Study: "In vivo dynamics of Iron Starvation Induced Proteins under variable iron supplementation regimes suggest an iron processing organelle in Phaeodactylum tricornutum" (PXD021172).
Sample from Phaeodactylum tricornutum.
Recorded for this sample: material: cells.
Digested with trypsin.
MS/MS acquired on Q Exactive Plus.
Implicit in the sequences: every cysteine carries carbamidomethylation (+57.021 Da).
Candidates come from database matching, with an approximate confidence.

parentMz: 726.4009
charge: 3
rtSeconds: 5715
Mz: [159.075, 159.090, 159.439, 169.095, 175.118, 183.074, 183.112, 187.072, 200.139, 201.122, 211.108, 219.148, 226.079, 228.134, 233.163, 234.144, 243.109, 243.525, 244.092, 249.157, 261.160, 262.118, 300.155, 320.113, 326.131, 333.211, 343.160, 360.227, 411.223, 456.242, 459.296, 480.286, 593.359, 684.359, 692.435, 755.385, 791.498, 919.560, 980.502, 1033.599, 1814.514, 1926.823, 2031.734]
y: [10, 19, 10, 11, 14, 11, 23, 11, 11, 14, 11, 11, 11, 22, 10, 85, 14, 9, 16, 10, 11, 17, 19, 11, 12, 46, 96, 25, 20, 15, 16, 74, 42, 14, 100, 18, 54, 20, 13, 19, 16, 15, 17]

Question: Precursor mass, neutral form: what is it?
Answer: Computed: 2176.181 Da. Method: (m/z − 1.00728) × 3.

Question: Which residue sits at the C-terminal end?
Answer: K (lysine).

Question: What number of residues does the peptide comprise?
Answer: Its length is 19 residues.

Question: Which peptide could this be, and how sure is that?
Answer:
  LNDLLDALEFNQVVIFVSK: very strong, 99%

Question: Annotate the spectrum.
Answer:
692.435  y6
343.160  b3
234.144  y2
480.286  y4
791.498  y7
333.211  y3
593.359  y5
360.227  internal VIF
228.134  b2
919.560  y8
1033.599  y9
300.155  internal LDA
755.385  b7
262.118  internal FN
459.296  internal VVIF
456.242  b4
243.109  internal NQ
684.359  b6
980.502  b9-NH3
326.131  b3-NH3
211.108  b2-NH3
187.072  internal DA
261.160  internal IF
200.139  a2
233.163  internal IF-CO
159.075  internal DA-CO